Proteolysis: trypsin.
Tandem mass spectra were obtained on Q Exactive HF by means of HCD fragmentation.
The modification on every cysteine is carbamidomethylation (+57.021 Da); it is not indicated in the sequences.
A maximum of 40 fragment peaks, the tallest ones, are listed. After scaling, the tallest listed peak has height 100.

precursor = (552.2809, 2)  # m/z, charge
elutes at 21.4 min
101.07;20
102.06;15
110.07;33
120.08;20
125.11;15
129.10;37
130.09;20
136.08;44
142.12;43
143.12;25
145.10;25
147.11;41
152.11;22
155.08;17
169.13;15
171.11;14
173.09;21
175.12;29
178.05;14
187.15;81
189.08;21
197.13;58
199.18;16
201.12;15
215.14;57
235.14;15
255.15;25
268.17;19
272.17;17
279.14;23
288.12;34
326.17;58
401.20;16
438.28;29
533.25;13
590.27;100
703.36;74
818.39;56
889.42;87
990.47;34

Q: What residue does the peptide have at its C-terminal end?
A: Arginine, i.e. R.

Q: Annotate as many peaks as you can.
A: [(175.12, "y1"), (272.17, "y2"), (533.25, "y4"), (590.27, "y5"), (703.36, "y6"), (818.39, "y7"), (889.42, "y8"), (990.47, "y9"), (215.14, "b2"), (401.20, "b4"), (255.15, "y2-NH3"), (197.13, "b2-H2O"), (268.17, "b3-H2O"), (187.15, "a2"), (143.12, "internal IG-CO"), (145.10, "internal TA-CO"), (155.08, "internal TA-H2O"), (171.11, "internal IG"), (173.09, "internal TA"), (288.12, "internal TAD")]

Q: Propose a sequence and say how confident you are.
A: LTADIGCTPR (99%)

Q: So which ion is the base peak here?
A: The peak at m/z 590.27 is y5: the last 5 residues (GCTPR), charge 1+.

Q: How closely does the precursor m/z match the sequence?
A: The m/z calculates to 552.2793, so the error is +2.9 ppm.